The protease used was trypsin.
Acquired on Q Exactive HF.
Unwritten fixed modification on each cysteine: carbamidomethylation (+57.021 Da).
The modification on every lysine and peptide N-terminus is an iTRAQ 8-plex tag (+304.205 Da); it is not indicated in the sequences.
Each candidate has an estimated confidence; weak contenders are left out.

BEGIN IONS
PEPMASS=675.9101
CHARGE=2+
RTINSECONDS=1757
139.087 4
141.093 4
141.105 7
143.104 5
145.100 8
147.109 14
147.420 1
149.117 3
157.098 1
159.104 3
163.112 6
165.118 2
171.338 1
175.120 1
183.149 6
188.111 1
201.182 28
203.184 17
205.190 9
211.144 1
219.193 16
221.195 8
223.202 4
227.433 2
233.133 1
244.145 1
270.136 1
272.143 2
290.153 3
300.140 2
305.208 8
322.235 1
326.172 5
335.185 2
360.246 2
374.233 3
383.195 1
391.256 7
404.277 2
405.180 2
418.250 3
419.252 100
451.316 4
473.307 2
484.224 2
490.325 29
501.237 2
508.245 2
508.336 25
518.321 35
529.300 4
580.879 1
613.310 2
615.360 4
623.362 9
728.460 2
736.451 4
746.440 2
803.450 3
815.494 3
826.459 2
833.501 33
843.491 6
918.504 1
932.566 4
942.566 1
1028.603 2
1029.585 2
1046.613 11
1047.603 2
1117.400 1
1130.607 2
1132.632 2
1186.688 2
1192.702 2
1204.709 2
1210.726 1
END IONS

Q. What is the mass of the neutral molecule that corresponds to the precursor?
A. 1349.806 Da, from (m/z − 1.00728) × 2.

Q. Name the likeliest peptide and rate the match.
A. NVPIDGK [very strong]

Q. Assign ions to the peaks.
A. 183.149 is internal-PI-CO | 211.144 is internal-PI | 305.208 is cleaved tag | 391.256 is a1 | 419.252 is b1 | 451.316 is y1 | 490.325 is a2 | 508.336 is y2 | 518.321 is b2 | 623.362 is y3 | 728.460 is b4 | 736.451 is y4 | 815.494 is y5-H2O | 826.459 is b5-NH3 | 833.501 is y5 | 843.491 is b5 | 932.566 is y6